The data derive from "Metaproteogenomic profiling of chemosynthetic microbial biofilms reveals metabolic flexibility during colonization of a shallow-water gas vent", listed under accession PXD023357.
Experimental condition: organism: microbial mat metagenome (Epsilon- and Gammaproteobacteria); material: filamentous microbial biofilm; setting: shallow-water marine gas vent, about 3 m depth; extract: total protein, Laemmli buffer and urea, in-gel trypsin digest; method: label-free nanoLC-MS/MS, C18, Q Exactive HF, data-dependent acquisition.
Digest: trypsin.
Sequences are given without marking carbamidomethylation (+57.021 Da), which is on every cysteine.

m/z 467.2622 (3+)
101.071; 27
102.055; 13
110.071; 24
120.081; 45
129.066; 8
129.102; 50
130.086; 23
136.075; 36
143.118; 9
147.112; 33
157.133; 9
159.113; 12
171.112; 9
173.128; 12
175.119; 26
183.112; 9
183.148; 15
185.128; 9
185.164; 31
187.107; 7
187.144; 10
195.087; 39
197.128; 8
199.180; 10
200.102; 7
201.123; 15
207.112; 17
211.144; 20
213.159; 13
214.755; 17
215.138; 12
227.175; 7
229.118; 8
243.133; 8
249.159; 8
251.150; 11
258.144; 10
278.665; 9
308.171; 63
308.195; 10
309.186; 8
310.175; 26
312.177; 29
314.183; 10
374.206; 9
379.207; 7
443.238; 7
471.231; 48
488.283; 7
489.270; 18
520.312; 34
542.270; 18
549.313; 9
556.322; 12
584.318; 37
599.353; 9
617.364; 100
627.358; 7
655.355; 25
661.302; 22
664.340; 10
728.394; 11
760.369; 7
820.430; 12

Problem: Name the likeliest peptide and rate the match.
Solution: GHIYIAQPPLYK
Probability: 99%

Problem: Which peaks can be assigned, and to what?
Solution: y1 (147.11) | y2 (310.18) | y4 (520.31) | y5 (617.36) | y5++ (309.19) | b2 (195.09) | b3 (308.17) | b4 (471.23) | b5 (584.32) | b6 (655.36) | y1-H2O (129.10) | y1-NH3 (130.09) | y6-NH3 (728.39) | a4 (443.24) | a5 (556.32) | a6 (627.36) | int IA-CO (157.13) | int PL-CO (183.15) | int IA (185.13) | int AQ (200.10) | int PL (211.14) | int HI (251.15) | int PPL (308.20) | int PLY (374.21) | immonium Q (101.07) | immonium H (110.07) | immonium Y (136.08)

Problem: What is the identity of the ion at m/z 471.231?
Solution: For m/z 471.231, the assignment is b4: the first 4 residues (GHIY), charge 1+.

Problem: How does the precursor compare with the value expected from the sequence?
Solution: The calculated m/z is 467.2626, so the error is -0.9 ppm.